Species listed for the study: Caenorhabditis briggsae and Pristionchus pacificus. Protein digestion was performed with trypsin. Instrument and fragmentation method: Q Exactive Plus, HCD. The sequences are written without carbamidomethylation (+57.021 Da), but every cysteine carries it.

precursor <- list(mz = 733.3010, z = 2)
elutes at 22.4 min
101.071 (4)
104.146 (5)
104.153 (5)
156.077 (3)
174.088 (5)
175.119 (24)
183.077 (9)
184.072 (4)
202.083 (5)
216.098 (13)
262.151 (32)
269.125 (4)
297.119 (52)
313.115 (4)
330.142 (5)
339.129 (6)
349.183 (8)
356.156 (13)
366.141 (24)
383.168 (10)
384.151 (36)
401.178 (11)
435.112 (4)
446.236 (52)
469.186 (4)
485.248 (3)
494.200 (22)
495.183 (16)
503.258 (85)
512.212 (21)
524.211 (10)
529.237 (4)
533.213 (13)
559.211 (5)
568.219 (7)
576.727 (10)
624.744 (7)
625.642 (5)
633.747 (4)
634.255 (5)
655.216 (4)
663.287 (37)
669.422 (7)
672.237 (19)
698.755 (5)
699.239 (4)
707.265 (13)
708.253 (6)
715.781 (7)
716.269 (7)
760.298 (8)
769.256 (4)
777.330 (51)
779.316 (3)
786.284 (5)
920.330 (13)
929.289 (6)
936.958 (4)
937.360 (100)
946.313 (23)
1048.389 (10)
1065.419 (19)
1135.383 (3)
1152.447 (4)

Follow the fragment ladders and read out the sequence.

Precursor: m/z 733.3010; charge: 2+; neutral mass: 1464.587 Da.

Reading from the C-terminal end, the y series starts at water plus a proton (19.018):
y1 175.119: +156.101 = R
y2 262.151: +87.032 = S
y3 349.183: +87.032 = S
y4 446.236: +97.053 = P
y5 503.258: +57.022 = G
y6 663.287: +160.029 = C(+57.02)
y7 777.330: +114.043 = N
y8 937.360: +160.030 = C(+57.02)
y9 1065.419: +128.059 = Q
y10 1152.447: +87.028 = S
From the end of the y ladder to the whole peptide (MH+): 313.15 = residues left unassigned

Here is the b series, read from the N-terminus and starting from a proton (1.007):
b 401.178: +400.171 = residues left unassigned
b 529.237: +128.059 = Q

That gives [gap 313.15]SQCNCGPSSR; these steps do not settle the rest.

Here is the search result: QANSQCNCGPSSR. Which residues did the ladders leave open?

313.15 Da is QAN, whose residues add up to 313.139.
Whole peptide: calculated 1464.583 Da, measured 1464.587.

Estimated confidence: firm
Annotation:
101.071  a1
174.088  NS-CO internal
175.119  y1
183.077  b2-NH3
184.072  NS-H2O internal
202.083  NS internal
216.098  SQ internal
262.151  y2
297.119  b3-NH3
330.142  NSQ internal
349.183  y3
383.168  b4-H2O
384.151  b4-NH3
401.178  b4
435.112  CNC internal
446.236  y4
469.186  y8^2
485.248  y5-H2O
503.258  y5
512.212  b5-NH3
524.211  y9-H2O^2
529.237  b5
533.213  y9^2
568.219  y10-NH3^2
576.727  y10^2
624.744  y11-H2O^2
633.747  y11^2
663.287  y6
672.237  b6-NH3
760.298  y7-NH3
777.330  y7
786.284  b7-NH3
920.330  y8-NH3
937.360  y8
946.313  b8-NH3
1048.389  y9-NH3
1065.419  y9
1152.447  y10